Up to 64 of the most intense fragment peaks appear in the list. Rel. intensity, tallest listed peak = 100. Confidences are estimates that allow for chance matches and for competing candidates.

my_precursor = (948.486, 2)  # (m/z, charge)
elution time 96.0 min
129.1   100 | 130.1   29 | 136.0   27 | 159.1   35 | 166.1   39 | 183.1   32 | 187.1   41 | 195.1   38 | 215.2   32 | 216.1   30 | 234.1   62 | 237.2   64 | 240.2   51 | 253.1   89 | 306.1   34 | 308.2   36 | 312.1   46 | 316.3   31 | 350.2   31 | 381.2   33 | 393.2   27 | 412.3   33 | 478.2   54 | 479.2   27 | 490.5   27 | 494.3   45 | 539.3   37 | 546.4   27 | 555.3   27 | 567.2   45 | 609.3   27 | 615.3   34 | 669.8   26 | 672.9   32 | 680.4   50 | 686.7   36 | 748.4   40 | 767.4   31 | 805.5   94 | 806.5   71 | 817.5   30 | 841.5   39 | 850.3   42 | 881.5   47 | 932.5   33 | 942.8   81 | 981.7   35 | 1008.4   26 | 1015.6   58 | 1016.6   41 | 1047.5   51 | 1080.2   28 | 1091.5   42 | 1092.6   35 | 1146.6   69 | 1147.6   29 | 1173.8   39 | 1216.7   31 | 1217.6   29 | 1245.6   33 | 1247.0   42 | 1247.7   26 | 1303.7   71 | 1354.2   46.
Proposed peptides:
1) HDAGWISNPLPVDFLSK (prob. 0.99)
Modifications: none | Chemical formula: C88H130N22O25 | Calculated monoisotopic mass: 1894.9577 Da | Share of listed intensity explained: 37% | Precursor neutral mass: 1894.957 Da | Residues whose order the peaks leave open: H1-D2, A3-G4, P9-L10, P11-V12, F14-L15, S16-K17
Marked peaks: 129.1 y1-H2O; 805.5 y7; 253.1 b2; 234.1 y2; 1015.6 y9; 680.4 b6; 881.5 b8; 567.2 b5; 494.3 y4; 1091.5 b10; 1016.6 y9 isotope; 539.3 a5; 1092.6 b10 isotope; 159.1 W immonium; 306.1 b3-H2O; 381.2 b4; 1216.7 y11; 767.4 b7; 1217.6 y11 isotope; 609.3 y5; 546.4 b10(2+)

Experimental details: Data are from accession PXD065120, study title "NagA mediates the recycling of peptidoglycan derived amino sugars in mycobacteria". Taxon: Mycolicibacterium smegmatis. Recorded for this sample: material: whole cells; medium: Middlebrook 7H9; time: mid-exponential phase (OD600 0.8); genotype: wild type. Proteins were digested with trypsin. Mass spectrometer: Orbitrap Fusion. Fragment m/z values are accurate only to about 0.5.